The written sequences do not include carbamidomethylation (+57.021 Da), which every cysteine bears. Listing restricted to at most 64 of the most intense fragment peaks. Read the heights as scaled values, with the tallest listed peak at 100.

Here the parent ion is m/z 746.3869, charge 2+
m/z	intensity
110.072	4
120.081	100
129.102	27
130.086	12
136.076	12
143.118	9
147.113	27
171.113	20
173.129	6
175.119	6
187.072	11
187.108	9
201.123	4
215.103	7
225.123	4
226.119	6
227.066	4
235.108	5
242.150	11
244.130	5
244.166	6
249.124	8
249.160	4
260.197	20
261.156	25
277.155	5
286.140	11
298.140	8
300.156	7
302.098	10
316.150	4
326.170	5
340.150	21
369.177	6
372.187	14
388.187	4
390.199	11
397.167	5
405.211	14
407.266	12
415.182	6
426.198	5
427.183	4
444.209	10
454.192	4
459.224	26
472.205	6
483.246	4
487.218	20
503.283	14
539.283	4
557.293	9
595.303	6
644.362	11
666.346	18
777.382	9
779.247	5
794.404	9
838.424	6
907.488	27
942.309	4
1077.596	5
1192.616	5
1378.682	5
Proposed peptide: LGEDGILQYLENK (99%)
Chemical formula: C66H106N16O23 | Explained intensity: 45% | Bonds covered: 12 of 12 | Precursor neutral mass: 1490.759 Da
Peak annotations: {"129.102": "y(1)-H2O+", "130.086": "y(1)-NH3+", "136.076": "immonium Y", "143.118": "a(2)+", "147.113": "y(1)+", "171.113": "b(2)+", "244.130": "y(2)-NH3+", "261.156": "y(2)+", "286.140": "internal DGI", "300.156": "b(3)+", "302.098": "internal GED", "372.187": "y(3)-H2O+", "390.199": "y(3)+", "405.211": "internal LQY", "415.182": "b(4)+", "444.209": "a(5)+", "454.192": "b(5)-H2O+", "472.205": "b(5)+", "503.283": "y(4)+", "666.346": "y(5)+", "777.382": "y(6)-NH3+", "794.404": "y(6)+", "907.488": "y(7)+", "1077.596": "y(9)+", "1192.616": "y(10)+", "1378.682": "y(12)+"}

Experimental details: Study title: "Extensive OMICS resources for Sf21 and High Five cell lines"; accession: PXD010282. The study's record names Spodoptera frugiperda and Trichoplusia ni. The sample: strain: Sf21; material: cells; extract: tryptic peptides, high pH reversed-phase prefractionated; method: MaxQuant Andromeda peak list, HCD FTMS. Enzyme: trypsin. Fragments with a clear isotope pattern were recalculated as singly charged ions.